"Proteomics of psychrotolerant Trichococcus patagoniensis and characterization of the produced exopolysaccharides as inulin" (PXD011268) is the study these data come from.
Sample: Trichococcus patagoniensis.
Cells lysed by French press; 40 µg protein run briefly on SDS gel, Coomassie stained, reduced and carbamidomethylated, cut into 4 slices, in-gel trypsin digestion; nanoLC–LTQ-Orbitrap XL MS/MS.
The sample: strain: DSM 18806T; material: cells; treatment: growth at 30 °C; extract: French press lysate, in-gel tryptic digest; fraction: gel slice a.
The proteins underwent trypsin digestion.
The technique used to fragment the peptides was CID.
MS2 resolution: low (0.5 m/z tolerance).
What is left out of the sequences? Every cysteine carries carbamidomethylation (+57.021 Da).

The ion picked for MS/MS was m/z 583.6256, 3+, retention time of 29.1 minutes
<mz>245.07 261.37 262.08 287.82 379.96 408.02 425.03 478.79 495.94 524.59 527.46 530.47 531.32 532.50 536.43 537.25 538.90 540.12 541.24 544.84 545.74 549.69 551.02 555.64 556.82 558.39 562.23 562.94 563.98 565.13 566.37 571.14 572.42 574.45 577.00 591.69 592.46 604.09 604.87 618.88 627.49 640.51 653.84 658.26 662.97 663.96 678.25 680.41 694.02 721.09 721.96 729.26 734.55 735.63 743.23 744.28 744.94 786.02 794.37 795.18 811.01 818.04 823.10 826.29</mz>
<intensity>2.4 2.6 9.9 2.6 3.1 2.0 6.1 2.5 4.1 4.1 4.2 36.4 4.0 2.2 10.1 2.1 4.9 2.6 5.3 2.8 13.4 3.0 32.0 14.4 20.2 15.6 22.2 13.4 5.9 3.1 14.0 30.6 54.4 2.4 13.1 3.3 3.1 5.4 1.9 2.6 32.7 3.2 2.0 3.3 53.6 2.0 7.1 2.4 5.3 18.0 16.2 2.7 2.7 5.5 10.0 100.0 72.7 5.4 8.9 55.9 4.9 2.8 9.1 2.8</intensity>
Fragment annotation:
| m/z | ion |
|---|---|
| 640.51 | y_5 |
| 527.46 | y_8^2+ +NIW |
| 627.49 | y_10^2+ +AE |
| 662.97 | y_11^2+ +A |
| 744.28 | y_12^2+ +Y |
| 818.04 | y_13^2+ +M[Oxidation] |
| 545.74 | y_13^3+ |
| 262.08 | b_2 +NM[Oxidation] |
| 425.03 | b_3 +Y |
| 555.64 | b_9^2+ |
| 245.07 | b_2-17 |
| 678.25 | b_6-18 |
First choice: NM[Oxidation]YAAENIWHSIRK
Certainty: 99%
Molecular formula: C77H117N23O22S; Theoretical neutral mass: 1747.8464 Da; Error: +4.9 ppm; Explained intensity: 31%; Bond coverage: 6 of 13; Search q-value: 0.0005; Protein's organism: Trichococcus patagoniensis; Observed mass: 1747.855 Da